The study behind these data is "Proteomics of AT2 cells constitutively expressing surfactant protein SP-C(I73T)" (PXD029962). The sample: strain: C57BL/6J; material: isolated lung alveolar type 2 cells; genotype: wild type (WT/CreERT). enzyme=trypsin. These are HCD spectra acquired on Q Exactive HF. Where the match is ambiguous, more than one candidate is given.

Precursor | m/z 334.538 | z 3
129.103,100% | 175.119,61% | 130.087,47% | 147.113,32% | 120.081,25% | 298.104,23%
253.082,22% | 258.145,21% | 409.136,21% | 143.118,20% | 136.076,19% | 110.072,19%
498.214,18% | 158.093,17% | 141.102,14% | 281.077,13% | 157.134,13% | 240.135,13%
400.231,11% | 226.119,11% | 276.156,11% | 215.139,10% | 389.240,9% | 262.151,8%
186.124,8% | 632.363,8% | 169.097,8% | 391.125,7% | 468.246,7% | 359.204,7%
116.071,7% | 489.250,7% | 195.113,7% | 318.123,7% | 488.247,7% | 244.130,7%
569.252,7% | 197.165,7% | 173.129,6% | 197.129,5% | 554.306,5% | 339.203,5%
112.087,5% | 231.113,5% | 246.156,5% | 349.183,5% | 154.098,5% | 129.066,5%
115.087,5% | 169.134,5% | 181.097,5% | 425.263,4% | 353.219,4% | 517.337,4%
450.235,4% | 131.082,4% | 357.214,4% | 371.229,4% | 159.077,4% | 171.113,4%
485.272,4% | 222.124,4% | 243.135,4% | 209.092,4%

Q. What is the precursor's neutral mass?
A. From (m/z − 1.00728) × 3 we get 1000.592 Da.

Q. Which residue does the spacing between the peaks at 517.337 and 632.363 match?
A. gap=115.026; residue=aspartate (D); residue mass=115.027

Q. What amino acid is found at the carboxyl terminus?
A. Lysine [K].

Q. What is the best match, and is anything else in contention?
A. KLQDKIEK
Reliability: secure

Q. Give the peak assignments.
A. 129.103 y1-H2O+, 130.087 y1-NH3+, 147.113 y1+, 258.145 y2-H2O+, 276.156 y2+, 389.240 y3+, 632.363 y5+, 468.246 b4-NH3+, 353.219 b3-NH3+, 517.337 y4+, 357.214 internal DKI, 371.229 y3-H2O+, 485.272 b4+

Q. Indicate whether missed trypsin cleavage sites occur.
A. Cleavage did not occur after K1 and K5; the total is 2.

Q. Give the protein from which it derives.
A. Protein kinase C and casein kinase substrate in neurons protein 2 (Pacsin2, Q9WVE8), residues 189 to 196.

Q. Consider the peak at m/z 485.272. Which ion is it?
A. The annotation at m/z 485.272 is b4+, which stands for the first 4 residues (KLQD), charge 1+.

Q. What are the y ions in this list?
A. y1, y2, y3, y4 and y5.